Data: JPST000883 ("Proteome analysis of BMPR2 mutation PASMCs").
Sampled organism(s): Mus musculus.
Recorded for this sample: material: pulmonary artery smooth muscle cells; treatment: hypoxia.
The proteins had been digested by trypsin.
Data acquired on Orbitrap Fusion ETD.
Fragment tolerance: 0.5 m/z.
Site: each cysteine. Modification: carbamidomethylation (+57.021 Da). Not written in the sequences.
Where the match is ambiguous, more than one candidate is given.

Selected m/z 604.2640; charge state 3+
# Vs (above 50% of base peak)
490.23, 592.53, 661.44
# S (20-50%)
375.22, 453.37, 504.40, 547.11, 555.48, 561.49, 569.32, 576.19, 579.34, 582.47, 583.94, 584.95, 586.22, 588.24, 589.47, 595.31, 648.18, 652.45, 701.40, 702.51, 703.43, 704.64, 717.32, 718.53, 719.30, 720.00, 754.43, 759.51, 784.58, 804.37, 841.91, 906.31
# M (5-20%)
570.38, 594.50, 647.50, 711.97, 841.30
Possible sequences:
- DCLTPMGMTSENVAER - 99%
Chemical formula: C71H119N21O28S3
Precursor mass error: +0.3 ppm
Explained intensity: 32%
Backbone bonds with an ion: 8 of 15
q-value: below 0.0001
Organism: Mus musculus
Observed mass: 1809.770 Da
Interpreted peaks: y3 = 375.22, y5 = 588.24, y6 = 717.32, y7 = 804.37, y8^2 = 453.37, y12^2 = 661.44, y13^2 = 711.97, b4 = 490.23, b8 = 906.31, b9^2 = 504.40, b14^2 = 754.43, b5-H2O = 569.32